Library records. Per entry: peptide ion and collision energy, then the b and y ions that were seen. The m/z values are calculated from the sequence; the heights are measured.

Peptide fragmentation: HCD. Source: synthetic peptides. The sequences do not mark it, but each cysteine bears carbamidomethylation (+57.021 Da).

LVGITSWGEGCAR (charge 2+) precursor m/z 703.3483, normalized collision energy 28
1292.61(20)[y12] 1193.54(670)[y11] 1136.52(60)[y10] 1023.43(1000)[y9] 922.38(490)[y8] 835.35(280)[y7] 649.27(440)[y6] 646.81(20)[y12^2]
597.27(40)[y11^2] 592.25(70)[y5] 512.22(60)[y9^2] 484.31(20)[b5] 463.21(110)[y4] 418.18(20)[y7^2] 383.27(80)[b4] 270.18(390)[b3]
246.16(10)[y2] 213.16(250)[b2] 175.12(20)[y1]

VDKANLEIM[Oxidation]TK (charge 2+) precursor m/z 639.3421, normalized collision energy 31
1063.58(84)[y9] 935.49(610)[y8] 864.45(558)[y7] 770.40(95)[b7] 750.41(253)[y6] 641.36(84)[b6] 637.32(305)[y5] 589.81(610)[y10^2]
532.29(1000)[y9^2] 528.28(137)[b5] 508.28(211)[y4] 414.23(326)[b4] 395.20(211)[y3] 343.20(189)[b3] 248.16(179)[y2] 215.10(84)[b2]
147.11(442)[y1]

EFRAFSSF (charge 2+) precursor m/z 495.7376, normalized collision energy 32
861.43(20)[y7] 825.39(230)[b7] 738.36(240)[b6] 714.36(60)[y6] 651.32(170)[b5] 504.26(70)[b4] 433.22(80)[b3] 277.12(10)[b2]
253.12(290)[y2] 166.09(1000)[y1]

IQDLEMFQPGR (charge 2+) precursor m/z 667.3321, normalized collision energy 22
1220.57(30)[y10] 1102.52(10)[b9] 1092.51(1000)[y9] 1005.47(270)[b8] 977.49(180)[y8] 877.41(110)[b7] 864.40(430)[y7] 735.36(370)[y6]
730.34(90)[b6] 610.79(180)[y10^2] 604.32(300)[y5] 599.30(130)[b5] 470.26(140)[b4] 457.25(240)[y4] 357.18(310)[b3] 329.19(770)[y3]
242.15(540)[b2] 232.14(20)[y2] 175.12(30)[y1]

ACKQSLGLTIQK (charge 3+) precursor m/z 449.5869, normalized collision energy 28
987.58(30)[y9] 859.52(40)[y8] 858.45(10)[b8] 772.49(50)[y7] 745.37(110)[b7] 688.34(40)[b6] 659.41(1000)[y6] 638.36(170)[y11^2]
602.39(150)[y5] 575.26(220)[b5] 558.34(170)[y10^2] 489.30(490)[y4] 488.23(50)[b4] 480.25(20)[b9^2] 388.26(160)[y3] 386.75(10)[y7^2]
373.19(20)[b7^2] 360.17(20)[b3] 344.68(30)[b6^2] 301.70(30)[y5^2] 288.13(60)[b5^2] 275.17(200)[y2] 245.16(40)[y4^2] 232.08(110)[b2]
147.11(70)[y1]

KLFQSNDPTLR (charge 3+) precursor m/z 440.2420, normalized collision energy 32
833.42(60)[b7] 802.41(20)[y7] 718.39(40)[b6] 715.37(40)[y6] 604.35(40)[b5] 601.33(110)[y5] 517.31(50)[b4] 486.30(1000)[y4]
417.21(20)[b7^2] 389.25(410)[y3] 288.20(130)[y2] 259.16(10)[b4^2] 243.66(220)[y4^2] 242.19(60)[b2] 175.12(180)[y1]